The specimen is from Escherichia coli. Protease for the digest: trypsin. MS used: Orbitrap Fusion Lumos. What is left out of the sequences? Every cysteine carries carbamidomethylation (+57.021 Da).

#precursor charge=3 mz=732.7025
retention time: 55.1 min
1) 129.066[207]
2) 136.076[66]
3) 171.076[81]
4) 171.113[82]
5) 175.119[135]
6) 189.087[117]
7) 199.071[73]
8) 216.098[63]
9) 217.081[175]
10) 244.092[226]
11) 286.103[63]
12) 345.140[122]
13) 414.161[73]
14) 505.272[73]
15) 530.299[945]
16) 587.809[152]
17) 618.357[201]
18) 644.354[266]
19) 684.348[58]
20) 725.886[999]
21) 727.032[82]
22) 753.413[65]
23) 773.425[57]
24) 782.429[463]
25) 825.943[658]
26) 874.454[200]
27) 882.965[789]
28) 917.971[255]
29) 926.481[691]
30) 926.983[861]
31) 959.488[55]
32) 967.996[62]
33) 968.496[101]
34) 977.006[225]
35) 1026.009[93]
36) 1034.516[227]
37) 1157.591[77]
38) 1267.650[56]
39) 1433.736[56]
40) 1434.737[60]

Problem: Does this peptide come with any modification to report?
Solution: None.

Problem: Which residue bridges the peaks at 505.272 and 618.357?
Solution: Difference 113.085, in line with leucine or isoleucine (L/I) (residue mass 113.084).

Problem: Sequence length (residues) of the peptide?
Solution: Its length is 21 residues.

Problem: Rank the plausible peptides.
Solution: GADTSNSIYIDGIRDIGSVSR [near certain]

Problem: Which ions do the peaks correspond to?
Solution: 129.066 is b2, 136.076 is Imm-Y, 171.076 is int(TS-H2O), 171.113 is int(GI), 175.119 is y1, 189.087 is int(TS), 199.071 is int(DT-H2O), 216.098 is a3, 217.081 is int(DT), 244.092 is b3, 345.140 is b4, 414.161 is b5-H2O, 505.272 is y5, 530.299 is y10^2, 587.809 is y11^2, 618.357 is y6, 644.354 is y12^2, 725.886 is y13^2, 727.032 is p-NH3^3, 773.425 is y14-H2O^2, 782.429 is y14^2, 825.943 is y15^2, 874.454 is y16-NH3^2, 882.965 is y16^2, 917.971 is y17-NH3^2, 926.481 is y17^2, 926.983 is y17^2 M+1, 967.996 is y18-H2O^2, 968.496 is y18-NH3^2, 977.006 is y18^2, 1026.009 is y19-NH3^2, 1034.516 is y19^2, 1157.591 is y11-NH3, 1433.736 is y13-NH3, 1434.737 is y13-NH3 M+1

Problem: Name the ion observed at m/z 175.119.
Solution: m/z 175.119 is assigned as y1, that is, the last residue (R), charge 1+.

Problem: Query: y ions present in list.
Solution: y1, y5, y6, y10, y11, y12, y13, y14, y15, y16, y17, y18 and y19.

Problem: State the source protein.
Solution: Catecholate siderophore receptor Fiu (fiu, Q8X7W7), residues 122 to 142.